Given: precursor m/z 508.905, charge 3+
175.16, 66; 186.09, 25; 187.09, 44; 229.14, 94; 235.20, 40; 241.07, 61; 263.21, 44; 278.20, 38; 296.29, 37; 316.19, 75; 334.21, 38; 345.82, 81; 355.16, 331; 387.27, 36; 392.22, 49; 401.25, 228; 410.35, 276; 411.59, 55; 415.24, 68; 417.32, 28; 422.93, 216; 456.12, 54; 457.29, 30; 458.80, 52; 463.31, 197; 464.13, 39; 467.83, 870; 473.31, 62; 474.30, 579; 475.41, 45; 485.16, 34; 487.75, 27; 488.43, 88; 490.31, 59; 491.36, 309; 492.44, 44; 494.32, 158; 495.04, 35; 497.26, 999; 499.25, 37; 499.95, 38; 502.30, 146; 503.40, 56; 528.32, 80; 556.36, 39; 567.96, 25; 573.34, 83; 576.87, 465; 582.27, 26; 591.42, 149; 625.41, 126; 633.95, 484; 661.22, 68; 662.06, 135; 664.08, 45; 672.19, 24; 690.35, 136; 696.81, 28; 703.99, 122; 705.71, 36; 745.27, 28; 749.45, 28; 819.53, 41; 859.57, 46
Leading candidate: EENFADEVKGQMK (99%)
Chemical formula: C64H101N17O24S
Intensity explained: 44%
Bonds covered: 7 of 12
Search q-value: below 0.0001
Protein: Elongation factor Ts (tsf, A6QGF7)
Marked peaks: y2 = 278.20 | y6++ = 345.82 | b3-H2O = 355.16 | y7-H2O++ = 401.25 | y7++ = 410.35 | y4 = 463.31 | y4 isotope = 464.13 | y8++ or b8++ = 467.83 | y9-H2O++ = 494.32 | b4-H2O = 502.30 | b5-H2O or y5-H2O = 573.34 | y10++ = 576.87 | y5 = 591.42 | y11++ = 633.95 | y7 = 819.53

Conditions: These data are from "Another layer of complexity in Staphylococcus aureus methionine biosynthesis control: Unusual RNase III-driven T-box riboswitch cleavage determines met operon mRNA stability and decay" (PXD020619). Sample origin: Staphylococcus aureus subsp. aureus str. Newman. Digested with trypsin. How were the ions fragmented? By CID. Fragment masses are of low resolution, good to about 0.5 m/z.